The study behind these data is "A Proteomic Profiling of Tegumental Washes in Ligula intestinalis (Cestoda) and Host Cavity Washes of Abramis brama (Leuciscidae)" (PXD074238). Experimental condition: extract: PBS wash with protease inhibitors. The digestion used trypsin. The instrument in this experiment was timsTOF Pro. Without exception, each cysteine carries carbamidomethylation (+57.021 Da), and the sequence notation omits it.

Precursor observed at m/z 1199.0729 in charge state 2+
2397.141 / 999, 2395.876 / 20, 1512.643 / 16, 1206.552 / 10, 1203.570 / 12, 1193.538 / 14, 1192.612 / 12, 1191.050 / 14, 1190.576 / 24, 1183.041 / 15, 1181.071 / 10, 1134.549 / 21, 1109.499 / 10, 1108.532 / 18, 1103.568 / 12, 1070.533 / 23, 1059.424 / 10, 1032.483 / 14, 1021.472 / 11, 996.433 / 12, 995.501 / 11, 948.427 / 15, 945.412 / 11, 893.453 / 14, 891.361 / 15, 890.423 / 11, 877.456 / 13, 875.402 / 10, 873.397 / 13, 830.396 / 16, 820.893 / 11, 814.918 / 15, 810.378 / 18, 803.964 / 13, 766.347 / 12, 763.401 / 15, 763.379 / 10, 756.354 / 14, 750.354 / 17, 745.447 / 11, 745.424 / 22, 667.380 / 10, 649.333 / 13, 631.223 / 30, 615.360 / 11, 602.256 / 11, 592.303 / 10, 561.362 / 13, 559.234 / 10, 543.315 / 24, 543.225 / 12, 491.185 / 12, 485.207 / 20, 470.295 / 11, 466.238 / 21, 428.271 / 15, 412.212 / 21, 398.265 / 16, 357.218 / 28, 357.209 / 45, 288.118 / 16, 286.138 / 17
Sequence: VKEIGSDFLNCEIENGGMLGSK (probable)
PTMs: only the fixed ones
Chemical formula: C101H165N27O36S2
Share of listed intensity explained: 60%
Backbone bonds with an ion: 7 of 21
Peak labels:
2397.141 / 999 [precursor], 2395.876 / 20 [unknown], 1512.643 / 16 [unknown], 1206.552 / 10 [unknown], 1203.570 / 12 [unknown], 1193.538 / 14 [unknown], 1192.612 / 12 [unknown], 1191.050 / 14 [unknown], 1190.576 / 24 [precursor-NH3^2], 1183.041 / 15 [unknown], 1181.071 / 10 [unknown], 1134.549 / 21 [y11], 1109.499 / 10 [unknown], 1108.532 / 18 [unknown], 1103.568 / 12 [b10], 1070.533 / 23 [unknown], 1059.424 / 10 [unknown], 1032.483 / 14 [unknown], 1021.472 / 11 [unknown], 996.433 / 12 [unknown], 995.501 / 11 [unknown], 948.427 / 15 [unknown], 945.412 / 11 [unknown], 893.453 / 14 [unknown], 891.361 / 15 [unknown], 890.423 / 11 [unknown], 877.456 / 13 [unknown], 875.402 / 10 [y9-NH3], 873.397 / 13 [unknown], 830.396 / 16 [unknown], 820.893 / 11 [unknown], 814.918 / 15 [unknown], 810.378 / 18 [unknown], 803.964 / 13 [unknown], 766.347 / 12 [unknown], 763.401 / 15 [unknown], 763.379 / 10 [y8], 756.354 / 14 [unknown], 750.354 / 17 [unknown], 745.447 / 11 [unknown], 745.424 / 22 [unknown], 667.380 / 10 [unknown], 649.333 / 13 [y7], 631.223 / 30 [unknown], 615.360 / 11 [unknown], 602.256 / 11 [unknown], 592.303 / 10 [y6], 561.362 / 13 [unknown], 559.234 / 10 [unknown], 543.315 / 24 [unknown], 543.225 / 12 [unknown], 491.185 / 12 [unknown], 485.207 / 20 [unknown], 470.295 / 11 [b4], 466.238 / 21 [unknown], 428.271 / 15 [unknown], 412.212 / 21 [unknown], 398.265 / 16 [unknown], 357.218 / 28 [unknown], 357.209 / 45 [b3], 288.118 / 16 [unknown], 286.138 / 17 [unknown]